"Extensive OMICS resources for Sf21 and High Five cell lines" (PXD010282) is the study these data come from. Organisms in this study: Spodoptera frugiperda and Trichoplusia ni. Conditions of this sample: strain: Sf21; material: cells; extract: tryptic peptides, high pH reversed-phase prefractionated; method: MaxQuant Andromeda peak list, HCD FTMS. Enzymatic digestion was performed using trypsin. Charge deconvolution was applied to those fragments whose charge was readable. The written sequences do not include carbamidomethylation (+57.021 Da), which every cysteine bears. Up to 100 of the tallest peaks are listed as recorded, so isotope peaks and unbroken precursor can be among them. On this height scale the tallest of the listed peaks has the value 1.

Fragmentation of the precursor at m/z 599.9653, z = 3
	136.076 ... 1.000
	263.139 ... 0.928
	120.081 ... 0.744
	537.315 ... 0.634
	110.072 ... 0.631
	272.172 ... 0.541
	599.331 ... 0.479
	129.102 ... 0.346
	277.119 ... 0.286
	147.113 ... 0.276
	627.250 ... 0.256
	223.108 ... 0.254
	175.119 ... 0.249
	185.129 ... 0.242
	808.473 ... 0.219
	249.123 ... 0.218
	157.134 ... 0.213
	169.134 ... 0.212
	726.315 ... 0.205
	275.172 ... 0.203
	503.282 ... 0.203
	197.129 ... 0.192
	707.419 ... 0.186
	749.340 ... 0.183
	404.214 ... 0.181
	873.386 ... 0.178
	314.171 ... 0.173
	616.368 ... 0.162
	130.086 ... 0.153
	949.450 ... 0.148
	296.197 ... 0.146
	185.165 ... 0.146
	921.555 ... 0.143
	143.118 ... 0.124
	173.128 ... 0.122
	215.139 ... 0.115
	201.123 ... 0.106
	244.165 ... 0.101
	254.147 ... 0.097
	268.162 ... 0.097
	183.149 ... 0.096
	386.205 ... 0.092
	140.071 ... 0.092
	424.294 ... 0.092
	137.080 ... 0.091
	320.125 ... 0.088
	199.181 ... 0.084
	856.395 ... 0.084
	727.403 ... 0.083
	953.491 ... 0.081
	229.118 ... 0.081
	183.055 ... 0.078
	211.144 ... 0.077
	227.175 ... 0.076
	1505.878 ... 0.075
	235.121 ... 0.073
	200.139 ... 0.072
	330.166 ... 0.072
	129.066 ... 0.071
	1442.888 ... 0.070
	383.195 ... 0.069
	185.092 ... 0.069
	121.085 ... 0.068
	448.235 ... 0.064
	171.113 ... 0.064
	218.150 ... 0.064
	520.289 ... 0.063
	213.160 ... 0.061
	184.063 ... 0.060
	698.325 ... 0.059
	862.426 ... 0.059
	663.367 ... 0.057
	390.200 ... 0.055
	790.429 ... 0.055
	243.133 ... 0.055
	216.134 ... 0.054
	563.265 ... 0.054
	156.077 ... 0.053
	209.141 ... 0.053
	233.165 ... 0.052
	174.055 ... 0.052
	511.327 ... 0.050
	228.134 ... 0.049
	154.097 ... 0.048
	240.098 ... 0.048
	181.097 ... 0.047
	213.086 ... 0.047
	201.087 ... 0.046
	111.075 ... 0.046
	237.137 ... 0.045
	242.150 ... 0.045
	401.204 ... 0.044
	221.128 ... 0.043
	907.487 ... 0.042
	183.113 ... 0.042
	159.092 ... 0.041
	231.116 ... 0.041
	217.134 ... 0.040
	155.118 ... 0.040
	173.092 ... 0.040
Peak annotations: 110.072 immonium H | 111.075 immonium H iso1 | 120.081 immonium F | 121.085 immonium F iso1 | 129.102 y(1)-H2O | 130.086 y(1)-NH3 | 136.076 immonium Y | 137.080 immonium Y iso1 | 147.113 y(1) | 200.139 y(2)-H2O | 201.123 y(2)-NH3 | 213.086 b(2)-H2O | 218.150 y(2) | 275.172 y(3) | 386.205 y(4)-H2O | 404.214 y(4) | 503.282 y(5) | 616.368 y(6) | 627.250 b(5)-H2O | 726.315 b(6)-H2O | 727.403 y(7)-NH3 | 873.386 b(7)-H2O | 907.487 y(8)
Match: ETNYHVFYQLVEGAK (firm, 99%)
Formula: C83H120N20O25
Precursor error: +0.4 ppm
Share of listed intensity explained: 35%
Precursor neutral mass: 1796.874 Da
Order taken from the database: E1-F7, Y8-Q9